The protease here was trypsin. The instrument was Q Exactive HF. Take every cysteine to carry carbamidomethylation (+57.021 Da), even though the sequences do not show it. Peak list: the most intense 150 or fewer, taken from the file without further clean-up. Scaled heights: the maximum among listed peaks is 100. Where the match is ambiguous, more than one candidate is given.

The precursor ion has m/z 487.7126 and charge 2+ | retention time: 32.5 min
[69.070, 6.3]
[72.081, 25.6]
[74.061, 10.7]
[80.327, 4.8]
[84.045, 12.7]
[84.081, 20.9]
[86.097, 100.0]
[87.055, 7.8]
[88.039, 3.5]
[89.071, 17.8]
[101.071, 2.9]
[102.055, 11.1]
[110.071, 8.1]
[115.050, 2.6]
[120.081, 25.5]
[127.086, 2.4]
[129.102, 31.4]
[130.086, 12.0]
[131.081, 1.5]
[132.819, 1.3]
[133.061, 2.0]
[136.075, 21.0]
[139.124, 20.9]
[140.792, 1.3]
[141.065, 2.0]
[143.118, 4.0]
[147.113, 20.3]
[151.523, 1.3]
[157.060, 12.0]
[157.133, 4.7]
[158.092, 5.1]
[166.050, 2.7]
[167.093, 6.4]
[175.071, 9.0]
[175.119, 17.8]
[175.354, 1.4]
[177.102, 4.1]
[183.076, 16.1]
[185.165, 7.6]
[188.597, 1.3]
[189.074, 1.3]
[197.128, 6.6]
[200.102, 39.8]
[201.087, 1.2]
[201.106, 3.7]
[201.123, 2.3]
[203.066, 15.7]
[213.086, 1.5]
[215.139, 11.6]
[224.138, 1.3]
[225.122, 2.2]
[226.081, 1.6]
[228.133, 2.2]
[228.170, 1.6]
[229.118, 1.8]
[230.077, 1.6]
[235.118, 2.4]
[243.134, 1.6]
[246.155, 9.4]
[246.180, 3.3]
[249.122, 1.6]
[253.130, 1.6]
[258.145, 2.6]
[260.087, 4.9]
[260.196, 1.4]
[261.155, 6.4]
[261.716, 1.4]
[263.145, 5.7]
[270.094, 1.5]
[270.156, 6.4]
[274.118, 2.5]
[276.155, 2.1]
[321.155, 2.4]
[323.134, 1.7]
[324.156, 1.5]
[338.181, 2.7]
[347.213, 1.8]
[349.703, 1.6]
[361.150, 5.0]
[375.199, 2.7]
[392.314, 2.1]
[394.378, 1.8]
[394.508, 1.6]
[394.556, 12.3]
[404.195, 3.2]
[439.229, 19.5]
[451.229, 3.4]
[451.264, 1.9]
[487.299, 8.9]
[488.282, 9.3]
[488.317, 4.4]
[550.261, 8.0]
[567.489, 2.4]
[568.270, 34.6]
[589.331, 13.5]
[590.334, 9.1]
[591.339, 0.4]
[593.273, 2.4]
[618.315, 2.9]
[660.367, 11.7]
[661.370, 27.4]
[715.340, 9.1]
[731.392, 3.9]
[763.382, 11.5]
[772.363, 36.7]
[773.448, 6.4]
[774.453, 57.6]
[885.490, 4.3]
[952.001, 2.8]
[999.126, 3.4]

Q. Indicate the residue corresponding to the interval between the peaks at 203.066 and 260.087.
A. That is a gap of 57.021, so it matches glycine (G) (residue mass 57.021).

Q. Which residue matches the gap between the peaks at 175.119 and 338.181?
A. With a residue mass of 163.063, tyrosine (Y) matches the gap of 163.062.

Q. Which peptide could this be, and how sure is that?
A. SDGFETYR
P(correct): 99%

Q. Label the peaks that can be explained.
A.
y1	175.119
y2	338.181
y3	439.229
y4	568.270
y5	715.340
y6	772.363
b2	203.066
b3	260.087
y1-17	158.092
y2-17	321.155
y4-18	550.261
a2	175.071
imm. T	74.061
imm. E-18	84.045
imm. D	88.039
imm. E	102.055
imm. F	120.081
imm. Y	136.075
Probable second peptide in the scan: AQIATLEAR [z=2] - b2 200.102, y2 246.155, y3 375.199, y4 488.282, y5 589.331, y6 660.367, y7 773.448